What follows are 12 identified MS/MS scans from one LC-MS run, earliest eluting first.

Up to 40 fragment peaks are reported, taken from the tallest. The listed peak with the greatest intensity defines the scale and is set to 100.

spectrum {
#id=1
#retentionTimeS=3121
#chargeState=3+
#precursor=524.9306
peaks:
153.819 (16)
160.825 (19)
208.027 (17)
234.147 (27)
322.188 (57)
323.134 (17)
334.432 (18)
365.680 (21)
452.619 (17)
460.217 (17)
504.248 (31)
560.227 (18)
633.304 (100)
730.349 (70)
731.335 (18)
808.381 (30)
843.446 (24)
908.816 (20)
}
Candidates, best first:
1. RFEAEPLPENTNR - highly likely, 90%
Ions assigned: b6(2+) at 365.680, b4 at 504.248, b5 at 633.304, b6 at 730.349, b7 at 843.446

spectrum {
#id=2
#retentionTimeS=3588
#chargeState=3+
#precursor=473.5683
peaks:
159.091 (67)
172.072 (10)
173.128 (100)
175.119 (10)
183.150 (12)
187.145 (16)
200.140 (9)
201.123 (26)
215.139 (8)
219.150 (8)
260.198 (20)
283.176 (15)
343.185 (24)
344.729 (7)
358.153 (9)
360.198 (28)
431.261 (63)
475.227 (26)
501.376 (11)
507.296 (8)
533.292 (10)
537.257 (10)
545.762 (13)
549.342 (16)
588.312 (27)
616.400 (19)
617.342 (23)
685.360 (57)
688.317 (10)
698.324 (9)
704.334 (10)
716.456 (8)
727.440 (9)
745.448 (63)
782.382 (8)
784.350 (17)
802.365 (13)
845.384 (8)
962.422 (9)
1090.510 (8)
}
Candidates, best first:
1. GGTLKDDDWGNIK - highly likely, 90%
Ions assigned: immonium W at 159.091, y2 at 260.198, internal WGN at 358.153, y4 at 431.261, y9(2+) at 545.762, y5 at 617.342, b8-H2O at 784.350, b8 at 802.365, y8 at 962.422, y9 at 1090.510

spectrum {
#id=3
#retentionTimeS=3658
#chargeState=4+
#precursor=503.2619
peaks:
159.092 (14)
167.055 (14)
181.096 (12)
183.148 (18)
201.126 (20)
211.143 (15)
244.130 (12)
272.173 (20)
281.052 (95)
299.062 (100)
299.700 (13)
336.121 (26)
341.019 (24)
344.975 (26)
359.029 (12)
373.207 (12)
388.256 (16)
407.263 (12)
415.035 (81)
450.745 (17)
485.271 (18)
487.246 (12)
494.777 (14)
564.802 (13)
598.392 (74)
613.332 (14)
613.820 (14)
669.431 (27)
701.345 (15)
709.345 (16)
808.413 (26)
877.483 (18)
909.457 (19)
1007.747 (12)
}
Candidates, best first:
1. WLKDNQPLDAKDVNPEK - highly likely, 90%
Ions assigned: immonium W at 159.092, y4(2+) at 244.130, a2 at 272.173, y3 at 373.207, y8(2+) at 450.745, y4 at 487.246, y10(2+) at 564.802, y11(2+) at 613.332, y6 at 701.345

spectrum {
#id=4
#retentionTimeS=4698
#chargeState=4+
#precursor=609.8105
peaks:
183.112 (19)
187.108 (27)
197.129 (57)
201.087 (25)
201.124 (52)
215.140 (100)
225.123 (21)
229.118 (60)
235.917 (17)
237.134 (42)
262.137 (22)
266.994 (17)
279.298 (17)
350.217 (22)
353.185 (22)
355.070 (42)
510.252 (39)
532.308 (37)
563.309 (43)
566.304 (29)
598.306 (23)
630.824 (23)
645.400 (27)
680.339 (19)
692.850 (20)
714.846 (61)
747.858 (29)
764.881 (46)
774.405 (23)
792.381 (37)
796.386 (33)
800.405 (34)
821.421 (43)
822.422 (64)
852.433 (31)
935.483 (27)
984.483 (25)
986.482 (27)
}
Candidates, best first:
1. VHLDIQVGEHANDYAEIAAKDK - highly likely, 90%
Ions assigned: y3-NH3(2+) at 187.108, b2 at 237.134, y2 at 262.137, b3 at 350.217, y5 at 532.308, y6 at 645.400, b13(2+) at 714.846, b14(2+) at 796.386, y18(2+) at 986.482

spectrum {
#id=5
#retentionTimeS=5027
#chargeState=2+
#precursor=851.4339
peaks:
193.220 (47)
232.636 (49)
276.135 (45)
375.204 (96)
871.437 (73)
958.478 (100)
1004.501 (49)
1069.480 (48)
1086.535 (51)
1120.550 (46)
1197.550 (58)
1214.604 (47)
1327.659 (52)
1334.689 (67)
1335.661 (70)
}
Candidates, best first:
1. VFQLQQSGQQYTFK - highly likely, 90%
Ions assigned: internal FQ at 276.135, b3 at 375.204, y7 at 871.437, y8 at 958.478, y9-NH3 at 1069.480, y9 at 1086.535, y10-NH3 at 1197.550, y10 at 1214.604, y11 at 1327.659

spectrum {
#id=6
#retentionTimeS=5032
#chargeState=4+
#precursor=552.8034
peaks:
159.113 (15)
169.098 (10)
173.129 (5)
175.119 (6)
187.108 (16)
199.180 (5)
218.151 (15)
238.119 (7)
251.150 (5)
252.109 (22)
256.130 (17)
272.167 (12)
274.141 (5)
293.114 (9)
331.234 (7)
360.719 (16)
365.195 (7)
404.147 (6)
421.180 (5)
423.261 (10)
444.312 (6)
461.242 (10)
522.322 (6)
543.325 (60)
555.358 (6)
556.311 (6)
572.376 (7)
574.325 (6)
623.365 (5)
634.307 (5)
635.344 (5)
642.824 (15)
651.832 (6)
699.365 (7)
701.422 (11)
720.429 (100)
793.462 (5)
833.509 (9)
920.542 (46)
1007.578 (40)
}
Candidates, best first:
1. NHILLEDAHASTLHLPAVTR - highly likely, 90%
Ions assigned: y1 at 175.119, b2 at 252.109, y5(2+) at 272.167, b3 at 365.195, y5 at 543.325, b12-H2O(2+) at 642.824, b12(2+) at 651.832, b13-H2O(2+) at 699.365, y7 at 793.462

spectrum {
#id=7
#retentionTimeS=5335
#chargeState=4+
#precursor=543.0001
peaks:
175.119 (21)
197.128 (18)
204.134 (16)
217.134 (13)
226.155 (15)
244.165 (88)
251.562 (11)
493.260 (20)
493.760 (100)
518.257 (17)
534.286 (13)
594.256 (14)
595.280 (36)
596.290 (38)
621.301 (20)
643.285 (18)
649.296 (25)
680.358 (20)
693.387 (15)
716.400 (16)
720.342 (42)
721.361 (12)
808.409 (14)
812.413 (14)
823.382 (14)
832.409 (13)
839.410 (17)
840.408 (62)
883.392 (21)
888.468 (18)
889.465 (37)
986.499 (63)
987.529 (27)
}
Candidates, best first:
1. QLFERDWSSHYAMDLDR - highly likely, 90%
Ions assigned: y1 at 175.119, b4 at 518.257, y14(3+) at 594.256, y15(3+) at 643.285, y5 at 649.296, y6 at 720.342, y7 at 883.392

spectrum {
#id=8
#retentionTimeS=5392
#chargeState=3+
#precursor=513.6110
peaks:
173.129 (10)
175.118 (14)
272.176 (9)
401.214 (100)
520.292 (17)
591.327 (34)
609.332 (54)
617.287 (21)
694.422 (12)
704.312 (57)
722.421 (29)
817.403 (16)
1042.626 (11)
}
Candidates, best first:
1. HVTLSALLSTDPER - highly likely, 90%
Ions assigned: y1 at 175.118, y3 at 401.214, b5-H2O at 520.292, b6-H2O at 591.327, b6 at 609.332, y5 at 617.287, a7 at 694.422, y6 at 704.312, b7 at 722.421, y7 at 817.403

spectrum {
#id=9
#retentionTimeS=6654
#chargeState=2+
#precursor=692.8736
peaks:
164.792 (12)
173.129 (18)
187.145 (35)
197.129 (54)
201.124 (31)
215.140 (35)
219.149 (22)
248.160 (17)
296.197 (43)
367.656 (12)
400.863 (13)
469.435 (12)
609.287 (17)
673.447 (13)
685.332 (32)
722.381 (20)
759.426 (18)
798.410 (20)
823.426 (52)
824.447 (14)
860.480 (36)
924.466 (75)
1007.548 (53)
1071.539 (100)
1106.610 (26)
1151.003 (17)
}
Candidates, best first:
1. LTVFTTLM[Oxidation]DVTK - almost certain, 99%
Ions assigned: internal TV-CO at 173.129, a2 at 187.145, b2-H2O at 197.129, internal TV at 201.124, b2 at 215.140, y2 at 248.160, b3-H2O at 296.197, y5 at 609.287, y6 at 722.381, y7-CH4SO at 759.426, y7 at 823.426, y8 at 924.466, y9 at 1071.539, y10-CH4SO at 1106.610

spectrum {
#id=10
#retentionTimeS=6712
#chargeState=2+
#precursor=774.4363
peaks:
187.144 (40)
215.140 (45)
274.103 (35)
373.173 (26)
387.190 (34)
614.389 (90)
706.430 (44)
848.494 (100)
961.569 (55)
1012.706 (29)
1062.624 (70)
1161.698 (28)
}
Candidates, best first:
1. ITGDVTISFPSGIIK - highly likely, 90%
Ions assigned: a2 at 187.144, b2 at 215.140, internal TGD at 274.103, internal TGDV at 373.173, b4 at 387.190, y6 at 614.389, y8 at 848.494, y9 at 961.569, y10 at 1062.624, y11 at 1161.698

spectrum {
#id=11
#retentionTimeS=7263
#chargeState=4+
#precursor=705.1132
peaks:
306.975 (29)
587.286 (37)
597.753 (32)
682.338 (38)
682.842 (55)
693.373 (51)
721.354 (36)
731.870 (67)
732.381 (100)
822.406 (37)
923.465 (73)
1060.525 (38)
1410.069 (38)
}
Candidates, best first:
1. AVNAHVELGYSTLVGVFHTEYGALNR - highly likely, 90%
Ions assigned: y12(2+) at 682.338, y12(2+) iso1 at 682.842, y6 at 693.373, b7 at 721.354, y13(2+) at 731.870, y7 at 822.406, y8 at 923.465, y9 at 1060.525

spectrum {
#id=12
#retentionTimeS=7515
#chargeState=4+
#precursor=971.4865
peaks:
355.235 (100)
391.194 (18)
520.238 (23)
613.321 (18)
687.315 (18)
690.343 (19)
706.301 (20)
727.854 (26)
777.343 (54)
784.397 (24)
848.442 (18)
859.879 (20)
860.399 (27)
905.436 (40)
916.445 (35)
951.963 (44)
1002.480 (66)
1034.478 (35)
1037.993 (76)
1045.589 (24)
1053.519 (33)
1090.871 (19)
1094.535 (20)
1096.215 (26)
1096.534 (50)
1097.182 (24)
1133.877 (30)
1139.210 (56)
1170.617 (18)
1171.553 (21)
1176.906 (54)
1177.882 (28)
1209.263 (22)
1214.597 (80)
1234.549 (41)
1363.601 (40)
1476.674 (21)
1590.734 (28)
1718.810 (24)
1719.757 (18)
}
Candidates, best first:
1. IQLLEEELDRAQEQLATALQNLEEAEKAADESER - almost certain, 99%
Ions assigned: b3 at 355.235, y3 at 391.194, y4 at 520.238, y6 at 706.301, y7 at 777.343, b13(2+) at 784.397, b14(2+) at 848.442, y15(2+) at 859.879, y8 at 905.436, y16(2+) at 916.445, y17(2+) at 951.963, y18(2+) at 1002.480, y9 at 1034.478, y19(2+) at 1037.993, y20(2+) at 1094.535, y29(3+) at 1096.215, y30(3+) at 1139.210, y31(3+) at 1176.906, y32(3+) at 1214.597, y11 at 1234.549, y12 at 1363.601, y13 at 1476.674, y14 at 1590.734, y15 at 1718.810

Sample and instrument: In terms of species, the sample is from Mus musculus. Proteins were subjected to digestion with trypsin. MS instrument: Orbitrap Exploris 480 | fragmentation: HCD.